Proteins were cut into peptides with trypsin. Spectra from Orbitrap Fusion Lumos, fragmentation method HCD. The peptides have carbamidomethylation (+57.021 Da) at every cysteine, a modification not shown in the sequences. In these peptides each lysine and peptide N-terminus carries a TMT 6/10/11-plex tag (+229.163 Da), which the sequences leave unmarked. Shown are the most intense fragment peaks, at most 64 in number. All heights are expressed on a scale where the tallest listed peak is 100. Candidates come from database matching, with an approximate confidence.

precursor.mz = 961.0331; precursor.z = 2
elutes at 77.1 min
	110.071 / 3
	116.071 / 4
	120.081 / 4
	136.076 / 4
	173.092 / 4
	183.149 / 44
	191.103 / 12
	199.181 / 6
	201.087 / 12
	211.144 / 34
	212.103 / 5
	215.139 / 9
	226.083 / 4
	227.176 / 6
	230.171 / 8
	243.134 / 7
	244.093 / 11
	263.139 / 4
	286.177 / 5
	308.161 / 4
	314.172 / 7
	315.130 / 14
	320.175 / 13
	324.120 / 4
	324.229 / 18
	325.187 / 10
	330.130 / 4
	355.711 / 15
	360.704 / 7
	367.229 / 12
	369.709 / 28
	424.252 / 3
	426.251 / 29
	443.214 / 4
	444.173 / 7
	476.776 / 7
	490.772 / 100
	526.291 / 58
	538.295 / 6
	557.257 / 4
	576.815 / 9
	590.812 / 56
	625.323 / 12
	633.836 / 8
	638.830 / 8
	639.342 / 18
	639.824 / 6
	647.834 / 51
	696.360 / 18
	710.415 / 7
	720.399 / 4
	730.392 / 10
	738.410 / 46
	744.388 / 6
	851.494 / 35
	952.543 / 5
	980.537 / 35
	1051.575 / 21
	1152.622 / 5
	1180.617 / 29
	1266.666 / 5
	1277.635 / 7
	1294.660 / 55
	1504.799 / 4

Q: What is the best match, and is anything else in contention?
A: HGNTVLEAENPIILTA
Estimated confidence: 99%

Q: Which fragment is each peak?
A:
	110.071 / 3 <H immonium>
	116.071 / 4 <?>
	120.081 / 4 <?>
	136.076 / 4 <?>
	173.092 / 4 <y(2)-H2O>
	183.149 / 44 <internal PI-CO>
	191.103 / 12 <y(2)>
	199.181 / 6 <internal II-CO>
	201.087 / 12 <internal EA>
	211.144 / 34 <internal PI>
	212.103 / 5 <internal NP>
	215.139 / 9 <internal LT>
	226.083 / 4 <internal EN-H2O>
	227.176 / 6 <internal II>
	230.171 / 8 <whole tag>
	243.134 / 7 <internal LE>
	244.093 / 11 <internal EN>
	263.139 / 4 <?>
	286.177 / 5 <y(3)-H2O>
	308.161 / 4 <?>
	314.172 / 7 <internal LEA>
	315.130 / 14 <internal AEN>
	320.175 / 13 <?>
	324.120 / 4 <?>
	324.229 / 18 <internal PII>
	325.187 / 10 <internal NPI>
	330.130 / 4 <internal EAE>
	355.711 / 15 <?>
	360.704 / 7 <?>
	367.229 / 12 <b(1)>
	369.709 / 28 <?>
	424.252 / 3 <b(2)>
	426.251 / 29 <?>
	443.214 / 4 <internal LEAE>
	444.173 / 7 <internal EAEN>
	476.776 / 7 <?>
	490.772 / 100 <?>
	526.291 / 58 <b(8)²⁺>
	538.295 / 6 <b(3)>
	557.257 / 4 <?>
	576.815 / 9 <?>
	590.812 / 56 <b(9)²⁺>
	625.323 / 12 <?>
	633.836 / 8 <?>
	638.830 / 8 <b(10)-H2O²⁺>
	639.342 / 18 <b(4)>
	639.824 / 6 <?>
	647.834 / 51 <b(10)²⁺>
	696.360 / 18 <b(11)²⁺>
	710.415 / 7 <a(5)>
	720.399 / 4 <b(5)-H2O>
	730.392 / 10 <?>
	738.410 / 46 <b(5)>
	744.388 / 6 <b(12)-NH3²⁺>
	851.494 / 35 <b(6)>
	952.543 / 5 <a(7)>
	980.537 / 35 <b(7)>
	1051.575 / 21 <b(8)>
	1152.622 / 5 <a(9)>
	1180.617 / 29 <b(9)>
	1266.666 / 5 <a(10)>
	1277.635 / 7 <b(10)-NH3>
	1294.660 / 55 <b(10)>
	1504.799 / 4 <b(12)>

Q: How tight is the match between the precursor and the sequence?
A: The m/z calculates to 961.0332, so the error is -0.1 ppm.

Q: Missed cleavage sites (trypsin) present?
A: Zero.